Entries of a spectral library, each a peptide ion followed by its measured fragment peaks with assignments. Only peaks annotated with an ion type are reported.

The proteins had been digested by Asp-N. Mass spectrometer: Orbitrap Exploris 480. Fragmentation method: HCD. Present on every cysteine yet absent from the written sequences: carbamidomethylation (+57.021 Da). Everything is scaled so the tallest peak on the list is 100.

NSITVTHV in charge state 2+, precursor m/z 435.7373
174.088 <74.7> [a2]
202.082 <43.2> [b2]
239.114 <40.1> [internal TH]
255.146 <90.8> [y2]
356.194 <75.8> [y3]
455.261 <33.0> [y4]
556.311 <100.0> [y5]
669.396 <33.4> [y6]
Estimated probability: 99%

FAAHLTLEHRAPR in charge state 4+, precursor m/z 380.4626
120.081 <100.0> [immonium F]
143.082 <1.6> [internal AA]
175.119 <2.2> [y1]
181.109 <3.1> [internal AH-CO]
187.144 <2.2> [internal LT-CO]
191.118 <4.1> [a2]
209.103 <7.9> [internal AH]
215.139 <1.6> [internal LT]
219.113 <1.3> [b2]
223.155 <4.0> [internal HL-CO]
251.150 <3.7> [internal HL]
272.172 <1.0> [y2]
280.140 <8.7> [internal AAH]
310.175 <3.1> [y5-NH3++]
318.688 <21.2> [y5++]
322.188 <1.1> [internal AHL]
343.209 <2.3> [y3]
383.209 <2.4> [y6++]
393.224 <1.3> [internal AAHL]
399.215 <1.3> [a4]
410.567 <28.1> [y10+++]
427.208 <1.3> [b4]
434.246 <5.6> [y11+++]
439.751 <5.7> [y7++]
457.925 <8.4> [y12+++]
481.270 <1.3> [y8-H2O++]
481.763 <2.5> [y8-NH3++]
490.275 <29.4> [y8++]
537.812 <3.3> [y9-H2O++]
538.308 <5.2> [y9-NH3++]
546.818 <43.1> [y9++]
606.836 <1.2> [y10-NH3++]
615.347 <7.6> [y10++]
619.344 <1.3> [y5-NH3]
650.866 <1.4> [y11++]
748.385 <1.8> [y6-NH3]
Estimated probability: 99%

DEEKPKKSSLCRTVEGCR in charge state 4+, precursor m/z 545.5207
175.119 <5.4> [y1]
217.082 <50.6> [a2]
226.155 <27.8> [internal KP]
240.134 <19.7> [internal EK-H2O]
245.077 <27.5> [b2]
257.197 <2.6> [internal KK]
258.145 <2.6> [internal EK]
354.250 <10.8> [internal KPK]
374.119 <3.7> [b3]
392.171 <10.4> [y3]
419.227 <2.6> [b7-H2O++]
419.720 <2.7> [b7-NH3++]
428.232 <8.1> [b7++]
471.748 <2.7> [b8++]
484.907 <8.2> [y12+++]
516.765 <3.1> [y17++++]
519.231 <10.3> [y8++]
521.214 <7.2> [y4]
527.605 <7.4> [y13+++]
541.018 <11.3> [p-H2O++++]
541.267 <17.2> [p-NH3++++]
541.517 <15.9> [p-NH3++++ M+1]
559.956 <40.6> [y14+++]
575.777 <14.9> [y9++]
602.654 <19.1> [y15+++]
619.293 <32.3> [y10++]
645.669 <22.5> [y16+++]
653.804 <9.7> [y11-H2O++]
662.810 <100.0> [y11++]
688.685 <5.1> [y17+++]
718.347 <3.2> [y12-NH3++]
721.331 <4.7> [y6]
726.857 <37.5> [y12++]
790.905 <11.6> [y13++]
830.429 <2.6> [y14-H2O++]
830.920 <5.5> [y14-NH3++]
839.430 <38.7> [y14++]
Estimated probability: 99%

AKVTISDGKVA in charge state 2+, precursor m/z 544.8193
189.124 <19.8> [y2]
200.139 <100.0> [b2]
281.198 <18.5> [b3-H2O]
282.183 <12.9> [b3-NH3]
299.209 <37.5> [b3]
301.152 <13.0> [internal DGK]
374.241 <17.1> [y4]
388.183 <29.7> [internal SDGK]
400.254 <27.2> [b4]
500.298 <13.6> [b10++]
576.300 <48.8> [y6]
689.389 <25.2> [y7]
715.397 <15.3> [b7]
790.434 <40.3> [y8]
889.502 <45.0> [y9]
900.520 <33.8> [b9]
Estimated probability: 99%